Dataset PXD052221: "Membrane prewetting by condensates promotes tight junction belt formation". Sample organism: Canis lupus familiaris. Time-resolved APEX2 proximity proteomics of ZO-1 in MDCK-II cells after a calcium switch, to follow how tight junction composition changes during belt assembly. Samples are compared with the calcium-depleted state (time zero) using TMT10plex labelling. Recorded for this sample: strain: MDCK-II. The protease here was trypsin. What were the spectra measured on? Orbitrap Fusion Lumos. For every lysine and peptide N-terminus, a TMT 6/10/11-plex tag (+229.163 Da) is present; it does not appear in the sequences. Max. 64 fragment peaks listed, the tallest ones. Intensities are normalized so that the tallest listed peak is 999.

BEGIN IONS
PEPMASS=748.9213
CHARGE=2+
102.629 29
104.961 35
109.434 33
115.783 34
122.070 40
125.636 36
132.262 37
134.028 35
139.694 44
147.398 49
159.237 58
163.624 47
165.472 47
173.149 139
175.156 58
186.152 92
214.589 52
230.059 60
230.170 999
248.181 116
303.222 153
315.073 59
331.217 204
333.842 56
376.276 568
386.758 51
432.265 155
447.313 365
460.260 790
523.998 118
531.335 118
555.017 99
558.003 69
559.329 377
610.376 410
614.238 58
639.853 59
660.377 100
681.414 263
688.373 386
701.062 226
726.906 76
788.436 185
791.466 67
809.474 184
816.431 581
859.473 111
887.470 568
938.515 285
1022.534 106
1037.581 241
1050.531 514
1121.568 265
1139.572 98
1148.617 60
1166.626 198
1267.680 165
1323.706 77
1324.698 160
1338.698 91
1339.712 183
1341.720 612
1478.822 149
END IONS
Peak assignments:
y(1) +K: 376.276
y(2) +A: 447.313
y(3) +Y: 610.376
y(4) +A: 681.414
y(5) +Q: 809.474
y(6) +E: 938.515
y(7) +V: 1037.581
y(8) +E: 1166.626
b(1) +T: 331.217
b(2) +E: 460.260
b(3) +V: 559.329
b(4) +E: 688.373
b(5) +Q: 816.431
b(6) +A: 887.470
b(7) +Y: 1050.531
b(8) +A: 1121.568
y(8)-H2O: 1148.617
a(1): 303.222
a(2): 432.265
a(3): 531.335
a(4): 660.377
a(5): 788.436
a(6): 859.473
a(7): 1022.534
intact tag: 230.170
Plausible peptides:
1) TEVEQAYAK 0.99
Modified residues: only the fixed ones | Formula: C61[13C]8H111N13[15N]2O21 | Precursor error: -0.5 ppm | Matched intensity: 70% | Bond coverage: 8 of 8 | Neutral mass: 1495.828 Da | Stretches of unproven order: none